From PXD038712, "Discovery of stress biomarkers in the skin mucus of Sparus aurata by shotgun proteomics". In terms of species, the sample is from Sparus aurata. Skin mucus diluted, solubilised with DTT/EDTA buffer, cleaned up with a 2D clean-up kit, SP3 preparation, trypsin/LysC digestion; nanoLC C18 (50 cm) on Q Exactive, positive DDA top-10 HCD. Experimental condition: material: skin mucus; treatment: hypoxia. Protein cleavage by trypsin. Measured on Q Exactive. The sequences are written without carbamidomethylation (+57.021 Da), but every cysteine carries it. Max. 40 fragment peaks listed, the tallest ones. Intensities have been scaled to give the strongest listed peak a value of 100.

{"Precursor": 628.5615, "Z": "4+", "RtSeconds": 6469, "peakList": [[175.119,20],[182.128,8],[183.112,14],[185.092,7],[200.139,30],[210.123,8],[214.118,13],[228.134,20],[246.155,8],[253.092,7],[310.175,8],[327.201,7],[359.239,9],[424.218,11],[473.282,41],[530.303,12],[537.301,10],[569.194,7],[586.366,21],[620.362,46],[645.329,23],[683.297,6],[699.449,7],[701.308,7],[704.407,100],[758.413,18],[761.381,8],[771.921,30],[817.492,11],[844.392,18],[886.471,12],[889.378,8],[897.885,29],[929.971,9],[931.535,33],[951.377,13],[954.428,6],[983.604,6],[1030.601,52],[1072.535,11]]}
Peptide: ETAVDHSNDPARFQEDLLNIAR, probability 0.90
Modified residues: none | Chemical formula: C106H167N33O38 | Monoisotopic mass: 2510.2150 Da | Backbone bonds with an ion: 8 of 21 | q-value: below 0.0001 | Protein: T-complex protein 1 subunit beta (CCT2, A0A671W8P1) | Location: 143-164 | Taxon: Sparus aurata | Precursor neutral mass: 2510.217 Da | Residues the ladder does not order: E1-H6, S7-D9, P10-D16
What each peak is:
y1: 175.119
y2: 246.155
y3: 359.239
y4: 473.282
y5: 586.366
y6: 699.449
y13 2+: 771.921
b16-H2O 2+: 897.885
y16 2+: 929.971
b9-H2O: 951.377
b17-H2O 2+: 954.428
Looks chimeric with: QADSVAELGEQIDNLQR (3+, m/z 629.32): y4 530.303, y5 645.329, b7 701.308, y6 758.413, y7 886.471, y9 1072.535